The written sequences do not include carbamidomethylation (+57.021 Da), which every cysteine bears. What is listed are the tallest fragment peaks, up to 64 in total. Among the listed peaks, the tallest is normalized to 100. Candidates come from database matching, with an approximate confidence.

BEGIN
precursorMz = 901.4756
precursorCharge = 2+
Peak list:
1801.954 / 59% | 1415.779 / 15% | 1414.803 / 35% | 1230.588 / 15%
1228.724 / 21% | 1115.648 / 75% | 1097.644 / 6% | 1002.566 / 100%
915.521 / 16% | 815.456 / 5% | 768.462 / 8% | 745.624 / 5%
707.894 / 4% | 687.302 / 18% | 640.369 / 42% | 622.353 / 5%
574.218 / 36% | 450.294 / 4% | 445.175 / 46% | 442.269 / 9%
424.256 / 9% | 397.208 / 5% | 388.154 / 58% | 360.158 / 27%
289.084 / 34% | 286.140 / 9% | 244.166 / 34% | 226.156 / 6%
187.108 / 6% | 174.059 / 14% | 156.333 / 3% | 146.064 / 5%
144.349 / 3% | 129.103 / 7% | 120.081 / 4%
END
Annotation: 244.166: y2 +PK; 442.269: y4 +PT; 640.369: y6 +PT; 768.462: y7 +K; 915.521: y8 +F; 1002.566: y9 +S; 1115.648: y10 +L; 1228.724: y11 +L; 1414.803: y13 +GE; 707.894: y13²⁺; 174.059: b1 +(+42.01)-M; 289.084: b2 +D; 388.154: b3 +V; 445.175: b4 +G; 574.218: b5 +E; 687.302: b6 +L; 129.103: y1-H2O; 226.156: y2-H2O; 424.256: y4-H2O; 622.353: y6-H2O; 1097.644: y10-H2O; 146.064: a1; 360.158: a3; 1801.954: prec; 286.140: int(VGE); 397.208: int(PTPT); 120.081: F immonium
Match: (+42.01)-MDVGELLSFKPTPTPK - very high, 99%
Modified residues: acetylation on the N-terminus
Chemical formula: C82H132N18O25S
Precursor error: +1.9 ppm
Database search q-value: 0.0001
Observed mass: 1800.937 Da

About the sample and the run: The study covers Spodoptera frugiperda and Trichoplusia ni. Recorded for this sample: strain: High Five; material: cells; extract: tryptic peptides, high pH reversed-phase prefractionated; method: MaxQuant Andromeda peak list, HCD FTMS. The digest was prepared with trypsin. Note that fragments of known charge are reported as if singly charged.